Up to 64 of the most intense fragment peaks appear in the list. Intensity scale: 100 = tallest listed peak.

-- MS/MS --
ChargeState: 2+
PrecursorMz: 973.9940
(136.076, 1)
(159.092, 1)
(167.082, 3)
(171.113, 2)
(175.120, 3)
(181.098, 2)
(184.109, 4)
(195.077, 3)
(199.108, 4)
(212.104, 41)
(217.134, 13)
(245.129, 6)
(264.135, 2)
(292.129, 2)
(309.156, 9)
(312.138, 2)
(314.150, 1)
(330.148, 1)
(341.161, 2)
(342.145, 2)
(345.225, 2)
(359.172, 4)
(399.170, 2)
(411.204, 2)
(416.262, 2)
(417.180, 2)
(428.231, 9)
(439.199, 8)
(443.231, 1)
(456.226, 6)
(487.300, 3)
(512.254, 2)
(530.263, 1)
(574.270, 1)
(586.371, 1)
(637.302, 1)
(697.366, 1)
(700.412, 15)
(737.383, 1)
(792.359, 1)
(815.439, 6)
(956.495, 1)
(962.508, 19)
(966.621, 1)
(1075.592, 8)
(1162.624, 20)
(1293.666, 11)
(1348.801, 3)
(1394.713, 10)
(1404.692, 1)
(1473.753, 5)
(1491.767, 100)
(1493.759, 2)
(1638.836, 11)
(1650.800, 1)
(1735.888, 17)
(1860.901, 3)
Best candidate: PNPFPTMSIFDNVAAGLR
Estimated probability: 99%
Also possible: none in contention
Molecular formula: C88H135N23O25S; Monoisotopic mass: 1945.9720 Da; Mass error: +0.7 ppm; Share of listed intensity explained: 91%; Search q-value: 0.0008; Stretches of unproven order: P1-N2, G16-L17
Ion assignments:
mz,ion
171.113,int VA
175.120,y1
181.098,int PT-H2O
184.109,a2
195.077,b2-NH3
199.108,int PT
212.104,b2
217.134,int PF-CO
245.129,int PF
292.129,b3-NH3
309.156,b3
312.138,int PTM-H2O
330.148,int PTM
345.225,y3
359.172,int NPF
416.262,y4
417.180,int PTMS
428.231,a4
439.199,b4-NH3
443.231,int PFPT
456.226,b4
487.300,y5
530.263,int PTMSI
574.270,int PFPTM
586.371,y6
637.302,b6-NH3
700.412,y7
737.383,y14-H2O++
815.439,y8
962.508,y9
1075.592,y10
1162.624,y11
1293.666,y12
1394.713,y13
1473.753,y14-H2O
1491.767,y14
1638.836,y15
1735.888,y16

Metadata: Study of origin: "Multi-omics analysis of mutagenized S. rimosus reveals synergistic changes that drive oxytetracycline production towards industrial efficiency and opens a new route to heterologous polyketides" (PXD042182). Biological source: Streptomyces rimosus subsp. rimosus. Experimental condition: material: cells. For digestion, trypsin was used. The experiment used Q Exactive HF as its mass spectrometer. Note that fragments of known charge are reported as if singly charged.